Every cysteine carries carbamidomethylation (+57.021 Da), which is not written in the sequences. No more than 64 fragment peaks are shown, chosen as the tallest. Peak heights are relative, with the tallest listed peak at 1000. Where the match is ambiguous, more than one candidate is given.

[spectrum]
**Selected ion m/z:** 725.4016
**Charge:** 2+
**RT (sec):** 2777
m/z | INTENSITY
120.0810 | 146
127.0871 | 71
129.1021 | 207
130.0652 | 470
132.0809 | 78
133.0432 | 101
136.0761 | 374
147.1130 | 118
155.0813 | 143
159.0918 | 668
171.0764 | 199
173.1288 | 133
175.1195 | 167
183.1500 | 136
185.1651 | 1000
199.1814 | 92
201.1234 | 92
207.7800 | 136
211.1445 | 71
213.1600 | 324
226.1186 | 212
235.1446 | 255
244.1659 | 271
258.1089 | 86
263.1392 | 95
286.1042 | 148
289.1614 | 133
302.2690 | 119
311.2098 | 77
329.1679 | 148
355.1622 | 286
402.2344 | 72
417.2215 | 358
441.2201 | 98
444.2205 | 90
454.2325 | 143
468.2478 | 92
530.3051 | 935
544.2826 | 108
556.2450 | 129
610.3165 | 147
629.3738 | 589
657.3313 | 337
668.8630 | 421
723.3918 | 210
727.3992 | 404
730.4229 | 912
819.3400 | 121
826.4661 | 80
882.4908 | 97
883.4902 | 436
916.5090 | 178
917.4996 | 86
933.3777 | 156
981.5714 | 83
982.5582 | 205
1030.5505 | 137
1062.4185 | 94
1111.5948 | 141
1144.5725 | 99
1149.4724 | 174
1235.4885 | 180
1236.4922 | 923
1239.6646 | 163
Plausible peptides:
1. LPGAEVGVPQ[Deamidated]VSAPK (95%)
Calculated monoisotopic mass: 1448.7875 Da
Intensity explained: 20%
Bond coverage: 10 of 14
Source protein: Periaxin (PRX, Q9BXM0)
Position in protein: 241-255
Organism: Homo sapiens
Order not fixed by the main ion series: G3-A4, P9-V11, S12-A13
Annotation:
129.1021  y1-H2O
147.1130  y1
183.1500  a2
211.1445  b2
244.1659  y2
402.2344  y4
468.2478  b5
668.8630  y14++
727.3992  y7
826.4661  y8
883.4902  y9
982.5582  y10
1030.5505  b11-H2O
1111.5948  y11
1239.6646  y13

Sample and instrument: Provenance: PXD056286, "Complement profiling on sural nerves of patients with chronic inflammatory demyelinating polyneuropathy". The material is from Homo sapiens. Sample details: material: sural nerve. Protein cleavage by trypsin. The fragmentation method was HCD, and the measurements were made on Q Exactive HF.